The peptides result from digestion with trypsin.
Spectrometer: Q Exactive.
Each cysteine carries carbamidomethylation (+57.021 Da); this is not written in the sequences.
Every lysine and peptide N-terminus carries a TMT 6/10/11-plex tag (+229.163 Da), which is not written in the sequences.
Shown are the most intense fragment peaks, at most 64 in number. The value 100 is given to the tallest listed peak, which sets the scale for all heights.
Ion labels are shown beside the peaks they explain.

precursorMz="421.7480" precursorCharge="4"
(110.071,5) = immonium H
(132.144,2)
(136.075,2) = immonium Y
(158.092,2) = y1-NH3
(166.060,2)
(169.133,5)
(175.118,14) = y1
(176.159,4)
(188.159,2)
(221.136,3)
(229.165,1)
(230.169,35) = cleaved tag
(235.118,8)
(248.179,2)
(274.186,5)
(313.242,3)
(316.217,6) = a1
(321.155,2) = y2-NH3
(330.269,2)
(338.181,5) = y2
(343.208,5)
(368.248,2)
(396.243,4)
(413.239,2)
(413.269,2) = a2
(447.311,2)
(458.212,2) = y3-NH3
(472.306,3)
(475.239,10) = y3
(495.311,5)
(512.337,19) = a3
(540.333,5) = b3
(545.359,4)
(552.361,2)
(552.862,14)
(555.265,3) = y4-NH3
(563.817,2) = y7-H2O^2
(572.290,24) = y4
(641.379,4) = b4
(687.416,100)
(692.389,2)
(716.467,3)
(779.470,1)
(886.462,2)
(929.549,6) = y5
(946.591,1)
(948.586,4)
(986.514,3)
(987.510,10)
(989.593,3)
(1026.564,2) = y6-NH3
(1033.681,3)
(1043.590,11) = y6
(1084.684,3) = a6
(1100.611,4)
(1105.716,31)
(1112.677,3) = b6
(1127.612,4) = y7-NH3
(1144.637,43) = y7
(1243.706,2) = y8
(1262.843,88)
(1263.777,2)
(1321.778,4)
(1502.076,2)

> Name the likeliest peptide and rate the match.
1. NPVTNKPHYR (0.99)